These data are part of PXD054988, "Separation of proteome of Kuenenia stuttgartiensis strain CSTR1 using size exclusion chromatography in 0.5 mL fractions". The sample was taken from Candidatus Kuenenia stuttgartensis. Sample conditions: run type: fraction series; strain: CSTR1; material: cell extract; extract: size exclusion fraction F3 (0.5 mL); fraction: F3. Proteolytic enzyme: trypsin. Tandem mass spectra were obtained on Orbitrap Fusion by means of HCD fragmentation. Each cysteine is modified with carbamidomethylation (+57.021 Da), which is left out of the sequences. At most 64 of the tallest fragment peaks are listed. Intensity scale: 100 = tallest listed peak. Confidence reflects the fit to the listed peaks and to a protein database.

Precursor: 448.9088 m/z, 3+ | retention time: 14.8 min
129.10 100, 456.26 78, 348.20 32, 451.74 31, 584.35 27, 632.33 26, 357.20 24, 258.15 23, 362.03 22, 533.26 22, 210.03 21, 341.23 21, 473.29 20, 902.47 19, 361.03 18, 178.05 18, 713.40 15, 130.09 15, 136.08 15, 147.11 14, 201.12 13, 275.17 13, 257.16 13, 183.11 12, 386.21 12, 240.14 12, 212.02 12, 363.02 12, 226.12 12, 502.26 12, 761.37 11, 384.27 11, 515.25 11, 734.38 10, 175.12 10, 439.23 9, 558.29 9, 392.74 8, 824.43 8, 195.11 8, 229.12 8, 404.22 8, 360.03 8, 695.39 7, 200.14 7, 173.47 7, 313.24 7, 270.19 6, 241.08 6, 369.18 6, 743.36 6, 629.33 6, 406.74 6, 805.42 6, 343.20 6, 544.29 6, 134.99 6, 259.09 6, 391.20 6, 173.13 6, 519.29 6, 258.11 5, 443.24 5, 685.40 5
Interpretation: RLADKEVEEQK
Assignment confidence: 99%
Next best: none close
Mods: none
Mass error: +0.1 ppm
Explained intensity: 59%
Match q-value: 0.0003
Protein match: SPFH domain / Band 7 family protein (KsCSTR_06150, Q1PZW6)
Protein's organism: Kuenenia stuttgartiensis
Observed mass: 1343.705 Da
Residues whose order the peaks leave open: R1-L2
Labelled peaks: y1-H2O (129.10), y1-NH3 (130.09), y1 (147.11), internal-EV-CO (201.12), internal-EV (229.12), internal-EE-H2O (241.08), y2-H2O (257.16), internal-EQ (258.11), y2-NH3 (258.15), internal-EE (259.09), b2 (270.19), y2 (275.17), a3 (313.24), b3 (341.23), b6-H2O++ (348.20), b6++ (357.20), y3-H2O (386.21), y3 (404.22), b7++ (406.74), b4-NH3 (439.23), b4 (456.26), y4-H2O (515.25), y4 (533.26), b5 (584.35), y5 (632.33), a6 (685.40), b6-H2O (695.39), b6 (713.40), y6-H2O (743.36), y6 (761.37)